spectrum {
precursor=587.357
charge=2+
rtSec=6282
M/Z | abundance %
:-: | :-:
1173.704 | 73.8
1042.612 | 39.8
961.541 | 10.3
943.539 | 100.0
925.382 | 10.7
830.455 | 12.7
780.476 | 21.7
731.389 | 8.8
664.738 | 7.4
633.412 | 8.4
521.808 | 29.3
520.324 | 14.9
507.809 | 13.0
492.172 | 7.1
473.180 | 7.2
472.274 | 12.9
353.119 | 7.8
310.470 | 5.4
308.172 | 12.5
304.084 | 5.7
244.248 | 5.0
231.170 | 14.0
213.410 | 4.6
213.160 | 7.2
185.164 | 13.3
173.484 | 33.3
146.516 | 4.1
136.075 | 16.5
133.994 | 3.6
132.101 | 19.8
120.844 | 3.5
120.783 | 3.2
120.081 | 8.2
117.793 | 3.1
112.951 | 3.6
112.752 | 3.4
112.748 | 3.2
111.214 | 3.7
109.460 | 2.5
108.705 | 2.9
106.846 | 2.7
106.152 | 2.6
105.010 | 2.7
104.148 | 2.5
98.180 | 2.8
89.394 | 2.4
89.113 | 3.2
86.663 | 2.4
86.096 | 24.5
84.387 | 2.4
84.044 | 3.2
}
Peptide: VLLGHIFYVL, almost certain
Chemical formula: C60H92N12O12 | Theoretical neutral mass: 1172.6958 Da | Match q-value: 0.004 | Source protein: MAU2 chromatid cohesion factor homolog (MAU2, Q9Y6X3) | Location: 503-512 | Precursor neutral mass: 1172.699 Da | Order taken from the database: V1-L2, L3-H5
Ions assigned:
- immonium L/I, 86.096
- immonium F, 120.081
- y1, 132.101
- immonium Y, 136.075
- a2, 185.164
- b2, 213.160
- y2, 231.170
- LGH internal, 308.172
- b8++, 472.274
- b5, 520.324
- b9++, 521.808
- b6, 633.412
- b7, 780.476
- b8, 943.539
- y8, 961.541
- b9, 1042.612
- precursor, 1173.704

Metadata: The sample analysed here came from Homo sapiens. Sample details: run type: fraction series; strain: SK-N-MC expressing HLA-A*02:01; material: cells; health: Ewing sarcoma; treatment: untreated; extract: HLA class I peptides (bb7.2 immunoprecipitation); fraction: 3. No protease digestion was performed before the peptides were measured. Note that the instrument was Orbitrap Fusion.